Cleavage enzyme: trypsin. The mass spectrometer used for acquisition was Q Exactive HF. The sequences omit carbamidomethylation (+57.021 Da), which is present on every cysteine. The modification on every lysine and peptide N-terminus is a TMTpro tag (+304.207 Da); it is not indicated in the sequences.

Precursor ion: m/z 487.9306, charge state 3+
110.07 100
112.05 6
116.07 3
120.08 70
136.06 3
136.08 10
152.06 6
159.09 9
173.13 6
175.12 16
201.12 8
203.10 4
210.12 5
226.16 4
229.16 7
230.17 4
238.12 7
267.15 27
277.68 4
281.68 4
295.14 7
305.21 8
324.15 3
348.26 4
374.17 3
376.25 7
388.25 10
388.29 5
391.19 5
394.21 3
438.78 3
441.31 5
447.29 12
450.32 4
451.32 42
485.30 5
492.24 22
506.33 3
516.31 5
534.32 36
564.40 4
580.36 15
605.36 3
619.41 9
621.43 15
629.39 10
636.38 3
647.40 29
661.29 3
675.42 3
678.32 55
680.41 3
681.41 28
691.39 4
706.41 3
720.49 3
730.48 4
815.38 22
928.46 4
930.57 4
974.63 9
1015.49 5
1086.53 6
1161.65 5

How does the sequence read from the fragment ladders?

The precursor at m/z 487.9306 with charge 3+ has a neutral mass of 1460.770 Da.

For the y series, read from the C-terminus and start from water plus a proton (19.018):
y1 175.12: +156.10 = R
y3 391.19: +216.07 = a gap that may be D + T, or E + S (this step gives no order)
y4 492.24: +101.05 = T
y5 678.32: +186.08 = W
y6 815.38: +137.06 = H
y7 928.46: +113.08 = L/I
y8 1015.49: +87.03 = S
y9 1086.53: +71.04 = A
Delta (MH+ - last y): 375.25 = A with the terminal +304.21

b ladder, starting at 1.007 for a proton, read from the N-terminus:
b1 376.25: +375.24 = A with the terminal +304.21
b2 447.29: +71.04 = A
b3 534.32: +87.03 = S
b4 647.40: +113.08 = L/I

So far the sequence reads AASLHWT<gap 216.07>R, with masses in place of the unread parts. L stands for leucine or isoleucine, which have the same mass.

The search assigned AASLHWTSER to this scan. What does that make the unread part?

216.07 = SE (calculated 216.075)
Whole peptide: calculated 1460.770 Da, measured 1460.770.

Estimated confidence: confident
Peak labels:
immonium H: 110.07
y5: 678.32
b3: 534.32
b4: 647.40
y4: 492.24
y6: 815.38
y1: 175.12
b2: 447.29
b4-H2O: 629.39
immonium W: 159.09
a4: 619.41
cleaved tag: 305.21
int(SL): 201.12
b1: 376.25
y9: 1086.53
int(SL-CO): 173.13
b3-H2O: 516.31
y3: 391.19
y8: 1015.49
a1: 348.26
y7: 928.46
int(HW): 324.15
y3-NH3: 374.17
a3: 506.33
y5-NH3: 661.29